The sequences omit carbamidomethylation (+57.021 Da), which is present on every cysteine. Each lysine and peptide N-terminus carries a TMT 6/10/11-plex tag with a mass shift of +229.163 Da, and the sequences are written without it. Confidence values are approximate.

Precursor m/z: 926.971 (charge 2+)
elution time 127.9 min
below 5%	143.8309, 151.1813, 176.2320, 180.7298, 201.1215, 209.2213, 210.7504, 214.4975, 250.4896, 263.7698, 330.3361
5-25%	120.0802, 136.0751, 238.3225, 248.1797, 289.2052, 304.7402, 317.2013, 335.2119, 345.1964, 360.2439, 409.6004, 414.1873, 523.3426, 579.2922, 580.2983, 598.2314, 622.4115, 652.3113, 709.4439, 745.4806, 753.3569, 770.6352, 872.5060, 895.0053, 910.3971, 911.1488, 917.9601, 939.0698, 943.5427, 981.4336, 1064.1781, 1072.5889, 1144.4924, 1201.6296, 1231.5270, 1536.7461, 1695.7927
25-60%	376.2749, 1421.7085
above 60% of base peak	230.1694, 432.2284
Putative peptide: SN[+0.9840]GYEEAYSVFK
Posterior probability: 99%
Mods: deamidation on N2; Elemental formula: C79[13C]8H127N15[15N]2O27; Intensity explained: 71%; Cleavages seen: 10 of 11; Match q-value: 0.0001; Protein: Platelet-activating factor acetylhydrolase IB subunit beta (PAFAH1B1, B0LSW3); Observed mass: 1851.927 Da
What each peak is: 120.0802 immonium F, 136.0751 immonium Y, 230.1694 whole tag, 289.2052 a1, 317.2013 b1, 376.2749 y1, 432.2284 b2, 523.3426 y2, 622.4115 y3, 652.3113 b4, 709.4439 y4, 872.5060 y5, 910.3971 b6, 917.9601 p-H2O^2, 943.5427 y6, 981.4336 b7, 1072.5889 y7, 1144.4924 b8, 1201.6296 y8, 1231.5270 b9, 1421.7085 y10, 1536.7461 y11

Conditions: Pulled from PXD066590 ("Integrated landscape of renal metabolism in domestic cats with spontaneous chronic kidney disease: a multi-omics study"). The sample comes from Felis catus. Recorded for this sample: material: kidney cortex. The protease used was trypsin. Source instrument: Orbitrap Fusion Lumos.